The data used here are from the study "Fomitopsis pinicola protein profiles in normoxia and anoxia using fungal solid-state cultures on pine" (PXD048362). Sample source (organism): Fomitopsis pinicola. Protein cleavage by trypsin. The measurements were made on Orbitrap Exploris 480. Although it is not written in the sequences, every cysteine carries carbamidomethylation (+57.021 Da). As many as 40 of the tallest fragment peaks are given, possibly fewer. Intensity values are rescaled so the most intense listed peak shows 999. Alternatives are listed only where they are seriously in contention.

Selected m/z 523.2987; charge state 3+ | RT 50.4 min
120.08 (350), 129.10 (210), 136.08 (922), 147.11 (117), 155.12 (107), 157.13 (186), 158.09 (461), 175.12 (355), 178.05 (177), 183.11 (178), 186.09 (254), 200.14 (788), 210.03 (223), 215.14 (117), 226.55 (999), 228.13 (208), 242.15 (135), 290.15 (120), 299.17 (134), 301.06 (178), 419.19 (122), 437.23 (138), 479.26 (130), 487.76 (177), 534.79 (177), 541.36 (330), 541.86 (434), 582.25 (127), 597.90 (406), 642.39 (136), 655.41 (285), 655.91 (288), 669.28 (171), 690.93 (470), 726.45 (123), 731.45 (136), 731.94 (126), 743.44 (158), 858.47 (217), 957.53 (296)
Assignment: NLAALQVDTPKIER
P(correct): 0.99
PTMs: none
Formula: C68H118N20O22
Mass error: +0.8 ppm
Explained intensity: 27%
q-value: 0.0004
Order not fixed by the main ion series: N1-L2, A4-Q6, P10-E13
Peak assignments:
ion	m/z
a2	200.14
y1-NH3	158.09
y1	175.12
y8	957.53
y7	858.47
b2	228.13
y9-NH3(2+)	534.79
y6	743.44
y5	642.39
b3	299.17